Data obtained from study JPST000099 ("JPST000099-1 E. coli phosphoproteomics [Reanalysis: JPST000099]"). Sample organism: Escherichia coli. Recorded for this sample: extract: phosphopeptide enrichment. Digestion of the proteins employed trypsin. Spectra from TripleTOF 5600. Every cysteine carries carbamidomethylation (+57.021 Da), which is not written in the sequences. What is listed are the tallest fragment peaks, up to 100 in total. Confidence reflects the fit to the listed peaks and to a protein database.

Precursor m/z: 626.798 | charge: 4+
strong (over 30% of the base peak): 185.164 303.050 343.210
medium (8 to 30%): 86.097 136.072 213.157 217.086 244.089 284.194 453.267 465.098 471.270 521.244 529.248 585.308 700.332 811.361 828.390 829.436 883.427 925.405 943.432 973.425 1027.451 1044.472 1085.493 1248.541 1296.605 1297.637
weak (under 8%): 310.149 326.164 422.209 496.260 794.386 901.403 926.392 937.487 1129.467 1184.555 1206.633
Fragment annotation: 343.210 (y3); 471.270 (y4); 585.308 (y5); 700.332 (y6); 828.390 (y7); 943.432 (y8); 1044.472 (y9); 213.157 (b2); 284.194 (b3); 937.487 (b10); 1184.555 (b12); 1297.637 (b13); 811.361 (y7-NH3); 925.405 (y8-H2O); 926.392 (y8-NH3); 1027.451 (y9-NH3); 185.164 (a2); 86.097 (imm(L/I))
Best match: LVAMGGIGHTSCLYTDQDNQPAR
How sure: 99%
Molecular formula: C104H166N32O36S2
Calculated mass: 2503.1584 Da
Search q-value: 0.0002
Neutral mass: 2503.163 Da